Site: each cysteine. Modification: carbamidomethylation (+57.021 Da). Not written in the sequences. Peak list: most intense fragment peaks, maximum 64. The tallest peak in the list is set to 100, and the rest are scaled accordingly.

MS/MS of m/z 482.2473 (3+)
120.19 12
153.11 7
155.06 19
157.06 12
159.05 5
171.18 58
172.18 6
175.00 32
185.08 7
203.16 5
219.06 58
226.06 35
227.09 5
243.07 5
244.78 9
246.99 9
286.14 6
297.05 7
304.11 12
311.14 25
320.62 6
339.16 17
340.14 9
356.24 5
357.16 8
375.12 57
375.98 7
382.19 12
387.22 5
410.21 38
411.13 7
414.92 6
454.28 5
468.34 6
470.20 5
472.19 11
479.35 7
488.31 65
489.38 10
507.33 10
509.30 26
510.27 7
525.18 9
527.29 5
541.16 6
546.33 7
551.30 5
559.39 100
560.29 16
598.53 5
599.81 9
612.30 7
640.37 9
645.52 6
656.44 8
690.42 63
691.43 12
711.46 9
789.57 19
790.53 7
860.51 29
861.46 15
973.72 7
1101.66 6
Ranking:
1) DMPGAIAVMALAER (0.99)
Precursor error: -0.9 ppm | Backbone bonds with an ion: 11 of 13 | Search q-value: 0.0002 | Species: Methylorubrum extorquens | Observed mass: 1443.720 Da | Order taken from the database: D1-M2, G4-A5
Peak identities: y5 = 559.39, y4 = 488.31, y6 = 690.42, a2 = 219.06, y3 = 375.12, y1 = 175.00, y8 = 860.51, y7 = 789.57, y5 isotope = 560.29, y8 isotope = 861.46, y6 isotope = 691.43, y1-H2O = 157.06, y2 = 304.11, b5 = 472.19, y4 isotope = 489.38, y12^2+ = 599.81, b2 = 246.99, y4^2+ = 244.78, b7 or y13-H2O^2+ = 656.44, y3-H2O = 357.16, y3 isotope = 375.98, y7 isotope = 790.53, b10^2+ = 479.35, y9 = 973.72, y2-H2O = 286.14, y11 = 1101.66, b5-H2O = 454.28, y11^2+ = 551.30

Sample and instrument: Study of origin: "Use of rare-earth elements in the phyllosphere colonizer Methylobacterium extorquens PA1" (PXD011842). Species sampled: Methylorubrum extorquens PA1. Sample details: strain: PA1; material: bacterial cells. Digested with trypsin. The instrument was Orbitrap Fusion, and the fragmentation method was HCD. MS2 resolution: low (0.5 m/z tolerance).